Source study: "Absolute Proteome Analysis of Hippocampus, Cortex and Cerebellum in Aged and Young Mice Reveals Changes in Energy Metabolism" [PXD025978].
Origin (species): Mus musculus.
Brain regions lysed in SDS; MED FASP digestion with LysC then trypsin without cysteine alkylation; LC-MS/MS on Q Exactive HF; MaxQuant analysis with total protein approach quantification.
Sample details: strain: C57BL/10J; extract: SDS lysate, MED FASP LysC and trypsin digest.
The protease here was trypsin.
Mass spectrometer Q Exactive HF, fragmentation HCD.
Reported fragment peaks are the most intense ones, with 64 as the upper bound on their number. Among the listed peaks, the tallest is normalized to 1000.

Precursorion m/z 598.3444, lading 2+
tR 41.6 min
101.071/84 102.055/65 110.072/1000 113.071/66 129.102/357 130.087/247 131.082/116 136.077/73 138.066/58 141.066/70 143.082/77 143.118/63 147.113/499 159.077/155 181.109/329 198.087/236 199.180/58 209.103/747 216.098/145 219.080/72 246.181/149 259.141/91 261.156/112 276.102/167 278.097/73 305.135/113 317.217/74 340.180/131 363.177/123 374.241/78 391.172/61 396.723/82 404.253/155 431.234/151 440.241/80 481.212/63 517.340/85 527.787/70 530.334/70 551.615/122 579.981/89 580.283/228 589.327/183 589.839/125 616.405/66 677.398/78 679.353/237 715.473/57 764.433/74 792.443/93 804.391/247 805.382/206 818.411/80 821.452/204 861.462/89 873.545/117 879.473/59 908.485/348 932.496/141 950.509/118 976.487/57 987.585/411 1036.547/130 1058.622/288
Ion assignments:
147.11 → y1 +K
246.18 → y2 +V
317.22 → y3 +A
404.25 → y4 +S
517.34 → y5 +L
616.41 → y6 +V
715.47 → y7 +V
873.55 → y9 +SA
987.59 → y10 +N
1058.62 → y11 +A
209.10 → b2 +HA
481.21 → b5 +NSA
580.28 → b6 +V
679.35 → b7 +V
340.18 → b7^2
792.44 → b8 +L
396.72 → b8^2
879.47 → b9 +S
440.24 → b9^2
950.51 → b10 +A
129.10 → y1-H2O
130.09 → y1-NH3
305.14 → b3-H2O
861.46 → b9-H2O
431.23 → b9-H2O^2
932.50 → b10-H2O
181.11 → a2
589.84 → precursor-NH3^2
131.08 → internal SA-CO
141.07 → internal SA-H2O
159.08 → internal SA
110.07 → imm(H)
Peptide call: HANSAVVLSAVK 99%
Modified residues: none; Chemical formula: C52H90N16O16; Precursor mass error: +1.8 ppm; Intensity explained: 64%; Termini: one end was not made by the enzyme